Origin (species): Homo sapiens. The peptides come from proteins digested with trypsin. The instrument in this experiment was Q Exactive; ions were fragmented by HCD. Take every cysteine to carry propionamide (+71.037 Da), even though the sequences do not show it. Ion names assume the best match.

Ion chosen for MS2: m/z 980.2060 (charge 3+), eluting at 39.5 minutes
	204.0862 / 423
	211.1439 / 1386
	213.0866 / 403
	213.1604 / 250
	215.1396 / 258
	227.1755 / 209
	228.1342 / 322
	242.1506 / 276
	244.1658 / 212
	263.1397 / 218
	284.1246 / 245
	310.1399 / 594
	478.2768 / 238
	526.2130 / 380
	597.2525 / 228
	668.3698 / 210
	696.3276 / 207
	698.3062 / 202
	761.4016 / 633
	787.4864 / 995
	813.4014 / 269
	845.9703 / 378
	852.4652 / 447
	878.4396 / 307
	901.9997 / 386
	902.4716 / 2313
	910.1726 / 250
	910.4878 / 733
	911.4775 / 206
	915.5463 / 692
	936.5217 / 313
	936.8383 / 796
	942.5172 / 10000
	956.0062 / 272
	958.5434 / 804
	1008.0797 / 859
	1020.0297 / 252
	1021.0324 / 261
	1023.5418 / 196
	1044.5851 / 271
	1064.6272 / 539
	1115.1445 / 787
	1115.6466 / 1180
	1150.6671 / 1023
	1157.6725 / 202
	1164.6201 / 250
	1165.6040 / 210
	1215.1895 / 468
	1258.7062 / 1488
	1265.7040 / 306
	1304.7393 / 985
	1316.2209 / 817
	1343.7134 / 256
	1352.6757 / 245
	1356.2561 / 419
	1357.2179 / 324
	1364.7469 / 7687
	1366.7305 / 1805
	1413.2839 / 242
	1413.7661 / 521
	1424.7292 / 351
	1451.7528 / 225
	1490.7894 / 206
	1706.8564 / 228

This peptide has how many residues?
Length: 27 residues.

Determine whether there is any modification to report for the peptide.
None.

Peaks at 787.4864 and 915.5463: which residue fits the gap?
Peak-to-peak difference 128.0599; matches glutamine (Q), residue mass 128.0586.

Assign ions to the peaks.
478.2768 (y4), 787.4864 (y7), 915.5463 (y8), 1044.5851 (y9), 1157.6725 (y10), 1304.7393 (y11), 1490.7894 (y13), 852.4652 (y15^2), 901.9997 (y16^2), 958.5434 (y17^2), 1008.0797 (y18^2), 1064.6272 (y19^2), 1115.1445 (y20^2), 1150.6671 (y21^2), 1215.1895 (y22^2), 1258.7062 (y23^2), 1316.2209 (y24^2), 1364.7469 (y25^2), 1413.2839 (y26^2), 942.5172 (y26^3), 211.1439 (b2), 1023.5418 (b10), 213.0866 (int. PD), 213.1604 (int. LV), 215.1396 (int. TL), 310.1399 (int. PPD), 526.2130 (int. PPDSE), 597.2525 (int. PPDSEA), 1115.6466 (y20^2 13C)

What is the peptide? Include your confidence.
IPPDSEATLVLVGRADFLEQPVLGFVR (secure)